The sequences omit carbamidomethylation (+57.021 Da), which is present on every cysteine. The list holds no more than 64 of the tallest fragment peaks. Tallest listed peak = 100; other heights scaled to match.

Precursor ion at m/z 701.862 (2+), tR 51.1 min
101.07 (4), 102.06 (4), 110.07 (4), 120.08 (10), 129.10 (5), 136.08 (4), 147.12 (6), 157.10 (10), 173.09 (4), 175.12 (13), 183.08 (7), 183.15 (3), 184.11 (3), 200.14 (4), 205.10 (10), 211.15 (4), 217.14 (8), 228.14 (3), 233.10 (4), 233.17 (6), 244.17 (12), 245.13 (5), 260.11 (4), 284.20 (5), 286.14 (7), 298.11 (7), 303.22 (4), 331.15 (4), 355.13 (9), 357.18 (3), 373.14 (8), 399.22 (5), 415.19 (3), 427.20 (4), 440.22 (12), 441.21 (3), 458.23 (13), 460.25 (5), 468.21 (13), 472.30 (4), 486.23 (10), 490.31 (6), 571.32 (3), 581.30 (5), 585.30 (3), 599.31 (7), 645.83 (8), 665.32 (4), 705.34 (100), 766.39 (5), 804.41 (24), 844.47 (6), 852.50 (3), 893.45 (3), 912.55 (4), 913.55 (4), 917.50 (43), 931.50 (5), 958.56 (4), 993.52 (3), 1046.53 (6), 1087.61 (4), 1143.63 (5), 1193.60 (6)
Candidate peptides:
1) EADGILVPGGFGDR (prob. 90%)
Formula: C61H95N17O21 | Bond coverage: 6 of 13 | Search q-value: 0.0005 | Observed mass: 1401.709 Da | Order not shown by the fragments: E1-D3, P8-D13
Fragment ions:
102.06,a1
120.08,immonium F
173.09,a2
175.12,y1
183.08,b2-H2O
284.20,GIL internal
286.14,DGI internal
298.11,b3-H2O
355.13,b4-H2O
357.18,ADGI internal
373.14,b4
458.23,a5
468.21,b5-H2O
486.23,b5
571.32,a6
581.30,b6-H2O
599.31,b6
705.34,y7
804.41,y8
917.50,y9
1087.61,y11

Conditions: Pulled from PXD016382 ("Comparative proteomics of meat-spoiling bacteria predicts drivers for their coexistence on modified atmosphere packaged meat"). Peptides were generated by digestion with trypsin. Fragmentation: HCD; instrument: Q Exactive HF-X.